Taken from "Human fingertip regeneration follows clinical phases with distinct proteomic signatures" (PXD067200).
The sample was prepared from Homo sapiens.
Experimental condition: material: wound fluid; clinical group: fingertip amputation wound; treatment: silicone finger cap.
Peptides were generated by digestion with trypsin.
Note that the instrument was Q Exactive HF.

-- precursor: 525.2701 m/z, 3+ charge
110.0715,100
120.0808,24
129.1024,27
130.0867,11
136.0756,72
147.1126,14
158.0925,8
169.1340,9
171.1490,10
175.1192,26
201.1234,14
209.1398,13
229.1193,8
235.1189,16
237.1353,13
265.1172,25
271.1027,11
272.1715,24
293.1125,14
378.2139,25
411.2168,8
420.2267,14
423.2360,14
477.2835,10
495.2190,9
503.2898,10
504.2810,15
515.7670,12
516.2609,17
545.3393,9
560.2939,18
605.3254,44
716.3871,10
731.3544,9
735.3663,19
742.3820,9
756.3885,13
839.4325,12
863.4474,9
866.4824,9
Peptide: (fo)-LVHVEEPHTETVR, 0.85
Monoisotopic mass: 1572.7896 Da | Precursor mass error: -0.7 ppm | Matched intensity: 41% | Cleavages seen: 7 of 12 | Protein: Alpha-2-macroglobulin (A2M, P01023) | Position in protein: 720-732 | Measured neutral mass: 1572.788 Da | Order taken from the database: L1-H3, E10-V12
Assigned peaks:
110.0715,H immonium
158.0925,y1-NH3
175.1192,y1
378.2139,b3
411.2168,y7-H2O++
420.2267,y7++
477.2835,b4
495.2190,int HVEE
504.2810,y4
605.3254,y5
735.3663,b6
742.3820,y6
839.4325,y7